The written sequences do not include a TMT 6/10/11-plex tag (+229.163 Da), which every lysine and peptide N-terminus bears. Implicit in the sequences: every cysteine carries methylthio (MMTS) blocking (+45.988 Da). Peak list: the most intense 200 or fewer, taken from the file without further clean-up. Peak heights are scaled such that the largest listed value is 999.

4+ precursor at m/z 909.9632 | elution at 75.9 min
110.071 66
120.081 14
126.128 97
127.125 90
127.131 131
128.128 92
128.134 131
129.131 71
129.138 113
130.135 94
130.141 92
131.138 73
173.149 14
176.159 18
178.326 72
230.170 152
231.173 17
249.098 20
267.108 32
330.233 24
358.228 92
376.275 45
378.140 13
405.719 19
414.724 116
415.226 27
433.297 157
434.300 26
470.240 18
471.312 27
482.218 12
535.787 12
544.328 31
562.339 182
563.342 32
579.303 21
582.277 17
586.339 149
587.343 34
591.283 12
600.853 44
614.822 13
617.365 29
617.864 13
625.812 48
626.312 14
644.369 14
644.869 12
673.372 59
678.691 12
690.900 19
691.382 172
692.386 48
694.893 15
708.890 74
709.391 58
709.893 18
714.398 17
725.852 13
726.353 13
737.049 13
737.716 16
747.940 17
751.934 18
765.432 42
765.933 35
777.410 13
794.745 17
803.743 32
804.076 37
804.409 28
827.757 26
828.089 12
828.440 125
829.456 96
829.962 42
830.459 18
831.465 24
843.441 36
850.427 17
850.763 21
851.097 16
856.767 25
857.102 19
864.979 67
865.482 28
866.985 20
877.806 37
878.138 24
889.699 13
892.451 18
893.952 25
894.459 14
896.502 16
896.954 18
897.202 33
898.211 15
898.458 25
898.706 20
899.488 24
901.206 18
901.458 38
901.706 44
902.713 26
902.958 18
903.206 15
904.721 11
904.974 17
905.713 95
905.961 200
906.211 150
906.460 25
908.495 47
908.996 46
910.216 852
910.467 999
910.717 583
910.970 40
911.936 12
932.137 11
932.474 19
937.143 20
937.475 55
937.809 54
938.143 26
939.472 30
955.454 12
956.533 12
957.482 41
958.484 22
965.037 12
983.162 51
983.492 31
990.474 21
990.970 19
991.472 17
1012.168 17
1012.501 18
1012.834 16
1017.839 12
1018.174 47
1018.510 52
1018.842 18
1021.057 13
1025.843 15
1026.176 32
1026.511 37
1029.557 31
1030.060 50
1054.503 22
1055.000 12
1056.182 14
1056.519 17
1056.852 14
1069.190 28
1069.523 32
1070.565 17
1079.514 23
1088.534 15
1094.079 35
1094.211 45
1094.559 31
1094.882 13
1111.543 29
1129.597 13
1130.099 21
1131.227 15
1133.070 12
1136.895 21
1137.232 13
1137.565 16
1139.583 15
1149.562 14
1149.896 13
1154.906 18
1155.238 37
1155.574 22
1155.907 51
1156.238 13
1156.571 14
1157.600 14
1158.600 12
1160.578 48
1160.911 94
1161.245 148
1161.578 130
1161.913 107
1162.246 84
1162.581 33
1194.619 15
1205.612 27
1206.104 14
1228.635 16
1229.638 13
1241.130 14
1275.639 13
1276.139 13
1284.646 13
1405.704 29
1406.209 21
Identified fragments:
110.071 imm H
126.128 tag reporter
127.125 tag reporter
127.131 tag reporter
128.128 tag reporter
128.134 tag reporter
129.131 tag reporter
129.138 tag reporter
130.135 tag reporter
130.141 tag reporter
131.138 tag reporter
230.170 tag ion
231.173 tag ion isotope
249.098 int. EH-H2O
267.108 int. EH
330.233 a1
358.228 b1
376.275 y1
405.719 y5-H2O++
414.724 y5++
415.226 y5++ isotope
433.297 y2
434.300 y2 isotope
470.240 y6-H2O++
471.312 b2
535.787 y7++
544.328 y3-H2O
562.339 y3
563.342 y3 isotope
579.303 y8++
586.339 b3
587.343 b3 isotope
600.853 b6++
614.822 y9++
644.369 b7++
644.869 b7++ isotope
673.372 y4-H2O
691.382 y4
692.386 y4 isotope
708.890 b8++
709.391 b8++ isotope
709.893 b8++ 2nd isotope
714.398 b4
725.852 y11++
726.353 y11++ isotope
765.432 b9++
765.933 b9++ isotope
828.440 y5
829.456 b10++
829.962 b10++ isotope
830.459 b10++ 2nd isotope
843.441 b5
864.979 b11++
865.482 b11++ isotope
899.488 b12-H2O++
905.713 p-NH3++++
905.961 p-NH3++++ isotope
906.211 p-NH3++++ 2nd isotope
906.460 p-NH3++++ 3rd isotope
932.137 y21+++
932.474 y21+++ isotope
939.472 y6-H2O
956.533 b13-NH3++
957.482 y6
958.484 y6 isotope
965.037 b13++
990.474 y16++
990.970 y16++ isotope
991.472 y16++ 2nd isotope
1017.839 y23+++
1025.843 b23+++
1026.176 b23+++ isotope
1026.511 b23+++ 2nd isotope
1029.557 b14++
1030.060 b14++ isotope
1054.503 y17++
1055.000 y17++ isotope
1056.182 y24+++
1056.519 y24+++ isotope
1056.852 y24+++ 2nd isotope
1070.565 y7
1094.079 b15++
1129.597 b16++
1130.099 b16++ isotope
1139.583 y8-H2O
1157.600 y8
1158.600 y8 isotope
1228.635 y9
1229.638 y9 isotope
1275.639 b19-NH3++
1276.139 b19-NH3++ isotope
Possible sequences:
#1 QIDQEKSELQASLEEAEASLEHEEGK with a sodium ion in place of a proton (+21.982 Da) (unlocalised) - 0.90
Neutral mass: 3635.824 Da

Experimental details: Sample origin: Mus musculus. Recorded for this sample: strain: C57BL/6J; material: quadriceps muscle; extract: TiO2 phosphopeptide enrichment (acetyl-lysine flow-through); sex: male; mixed groups: young, aged, aged + Corylin, pooled reference. Protein digestion was performed with trypsin. The mass spectrometer was Orbitrap Fusion Lumos.